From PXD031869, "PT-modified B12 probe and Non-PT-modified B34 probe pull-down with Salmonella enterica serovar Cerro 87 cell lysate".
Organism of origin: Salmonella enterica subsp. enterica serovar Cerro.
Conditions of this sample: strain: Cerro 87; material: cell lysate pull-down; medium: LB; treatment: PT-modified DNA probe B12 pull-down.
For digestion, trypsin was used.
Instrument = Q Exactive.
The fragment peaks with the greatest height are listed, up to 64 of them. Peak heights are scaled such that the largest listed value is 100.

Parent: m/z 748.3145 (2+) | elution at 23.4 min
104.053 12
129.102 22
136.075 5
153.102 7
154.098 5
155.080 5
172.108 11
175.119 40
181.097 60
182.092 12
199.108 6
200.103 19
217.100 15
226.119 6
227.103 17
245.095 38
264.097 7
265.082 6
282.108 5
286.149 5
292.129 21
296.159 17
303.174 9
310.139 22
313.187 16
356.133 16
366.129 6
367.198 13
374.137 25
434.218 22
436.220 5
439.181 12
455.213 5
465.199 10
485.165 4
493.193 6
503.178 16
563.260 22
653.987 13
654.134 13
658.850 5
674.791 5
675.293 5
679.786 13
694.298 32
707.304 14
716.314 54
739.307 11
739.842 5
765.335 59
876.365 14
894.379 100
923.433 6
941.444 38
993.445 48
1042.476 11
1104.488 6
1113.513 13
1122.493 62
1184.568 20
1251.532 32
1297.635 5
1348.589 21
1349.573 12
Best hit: M(+15.99)PEEVEAMEMQR [secure, 99%]
Modifications: oxidation on M1
Calculated mass: 1494.6153 Da
Intensity explained: 67%
Cleavages seen: 11 of 11
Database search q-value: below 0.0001
Measured neutral mass: 1494.614 Da
Assigned peaks: y1 (175.119), y2 (303.174), y3 (434.218), y4 (563.260), y5 (694.298), y6 (765.335), y7 (894.379), y8 (993.445), y9 (1122.493), y10 (1251.532), y11 (1348.589), y11^2 (674.791), b2 (245.095), b3 (374.137), b4 (503.178), y2-NH3 (286.149), y7-H2O (876.365), y7-NH3^2 (439.181), y9-H2O (1104.488), b2-CH4SO (181.097), b3-CH4SO (310.139), b4-H2O (485.165), a2 (217.100), parent-CH4SO^2 (716.314), parent-H2O^2 (739.307), int. PE-CO (199.108), int. PE (227.103), int. PEEV (455.213), imm. M (104.053), y11^2 M+1 (675.293)